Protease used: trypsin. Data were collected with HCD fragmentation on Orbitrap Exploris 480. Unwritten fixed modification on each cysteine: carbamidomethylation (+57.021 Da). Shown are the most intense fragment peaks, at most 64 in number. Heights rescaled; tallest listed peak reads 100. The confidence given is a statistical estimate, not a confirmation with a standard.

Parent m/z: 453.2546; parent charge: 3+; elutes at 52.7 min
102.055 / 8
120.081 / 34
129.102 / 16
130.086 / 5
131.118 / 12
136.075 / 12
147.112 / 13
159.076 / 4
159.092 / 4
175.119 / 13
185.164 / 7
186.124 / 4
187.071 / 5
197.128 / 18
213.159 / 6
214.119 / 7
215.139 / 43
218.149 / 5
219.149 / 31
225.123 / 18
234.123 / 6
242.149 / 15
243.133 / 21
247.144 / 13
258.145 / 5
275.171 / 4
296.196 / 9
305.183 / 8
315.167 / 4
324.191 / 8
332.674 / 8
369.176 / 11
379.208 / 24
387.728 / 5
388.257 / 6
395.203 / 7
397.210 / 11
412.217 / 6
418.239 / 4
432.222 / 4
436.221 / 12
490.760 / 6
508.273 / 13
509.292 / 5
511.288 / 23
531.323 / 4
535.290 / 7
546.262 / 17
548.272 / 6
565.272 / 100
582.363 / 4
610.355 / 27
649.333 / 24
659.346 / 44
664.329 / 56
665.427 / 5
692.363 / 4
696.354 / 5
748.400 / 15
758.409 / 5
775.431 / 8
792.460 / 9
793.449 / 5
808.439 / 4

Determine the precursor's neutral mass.
First m/z − 1.00728, then × 3: 1356.742 Da.

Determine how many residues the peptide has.
Peptide length = 13 residues.

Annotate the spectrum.
147.11	y1
218.15	y2
305.18	y3
436.22	y4
535.29	y5
649.33	y6
748.40	y7
315.17	b3
412.22	b4
511.29	b5
610.36	b6
129.10	y1-18
130.09	y1-17
247.14	b5-18^2
582.36	a6

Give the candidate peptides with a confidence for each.
KDAPVVVNVMSAK
Confidence in the match: 99%
Lower-ranked matches: nothing close

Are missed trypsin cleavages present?
1, C-terminal to K1.